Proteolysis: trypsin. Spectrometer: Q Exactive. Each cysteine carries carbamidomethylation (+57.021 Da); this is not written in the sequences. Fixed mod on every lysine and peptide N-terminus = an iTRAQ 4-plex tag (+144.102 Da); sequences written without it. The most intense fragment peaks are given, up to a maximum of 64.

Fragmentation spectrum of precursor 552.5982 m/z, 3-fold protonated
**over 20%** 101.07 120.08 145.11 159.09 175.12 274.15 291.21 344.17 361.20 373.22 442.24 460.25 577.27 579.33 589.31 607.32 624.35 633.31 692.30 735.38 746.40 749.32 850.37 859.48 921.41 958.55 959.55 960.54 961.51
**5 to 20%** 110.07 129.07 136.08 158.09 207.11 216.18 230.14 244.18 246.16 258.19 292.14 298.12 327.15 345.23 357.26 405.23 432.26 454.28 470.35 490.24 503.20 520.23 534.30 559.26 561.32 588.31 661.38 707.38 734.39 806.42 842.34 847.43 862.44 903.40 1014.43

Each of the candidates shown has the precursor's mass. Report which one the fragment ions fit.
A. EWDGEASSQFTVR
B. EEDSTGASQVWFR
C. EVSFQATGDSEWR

Which one? C, EVSFQATGDSEWR. How many b and y ions does each candidate match? 2 for A, 4 for B and 14 for C.

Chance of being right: 99%
Ions assigned: 101.07 immonium Q | 120.08 immonium F | 145.11 intact tag | 158.09 y1-NH3 | 159.09 immonium W | 175.12 y1 | 246.16 a1 | 274.15 b1 | 344.17 y2-NH3 | 345.23 a2 | 361.20 y2 | 373.22 b2 | 432.26 a3 | 442.24 b3-H2O | 460.25 b3 | 490.24 y3 | 559.26 y4-H2O | 577.27 y4 | 579.33 a4 | 589.31 b4-H2O | 607.32 b4 | 692.30 y5 | 707.38 a5 | 735.38 b5 | 749.32 y6 | 806.42 b6 | 850.37 y7 | 903.40 y8-H2O | 921.41 y8